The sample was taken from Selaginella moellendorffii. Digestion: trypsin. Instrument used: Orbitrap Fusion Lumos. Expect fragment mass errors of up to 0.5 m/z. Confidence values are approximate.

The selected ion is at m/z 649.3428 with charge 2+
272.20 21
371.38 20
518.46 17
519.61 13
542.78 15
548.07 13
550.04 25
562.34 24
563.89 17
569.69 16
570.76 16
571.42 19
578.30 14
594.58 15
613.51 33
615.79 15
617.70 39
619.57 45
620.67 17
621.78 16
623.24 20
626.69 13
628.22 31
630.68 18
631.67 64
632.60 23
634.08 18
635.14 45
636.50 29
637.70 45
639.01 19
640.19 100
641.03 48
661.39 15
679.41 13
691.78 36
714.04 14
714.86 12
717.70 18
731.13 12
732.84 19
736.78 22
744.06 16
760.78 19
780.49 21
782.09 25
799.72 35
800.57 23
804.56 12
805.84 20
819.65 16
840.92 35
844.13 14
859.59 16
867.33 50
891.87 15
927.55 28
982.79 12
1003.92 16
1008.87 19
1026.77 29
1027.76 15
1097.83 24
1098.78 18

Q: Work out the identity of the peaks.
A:
- 640.19: prec-H2O++
- 619.57: y5
- 1026.77: b9
- 927.55: b8
- 1097.83: y9
- 780.49: b7
- 272.20: y2
- 371.38: y3
- 1098.78: y9 13C
- 620.67: y5 13C
- 518.46: y4
- 819.65: y7
- 1027.76: b9 13C
- 661.39: b6-H2O
- 679.41: b6
- 982.79: y8

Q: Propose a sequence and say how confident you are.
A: SLDYSLTFVPR
Confidence in the match: very strong
Alternative assignments: none close

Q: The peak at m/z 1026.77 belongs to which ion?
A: m/z 1026.77 is identified as b9, representing the first 9 residues (SLDYSLTFV), charge 1+.

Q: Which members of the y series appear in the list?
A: y2, y3, y4, y5, y7, y8 and y9.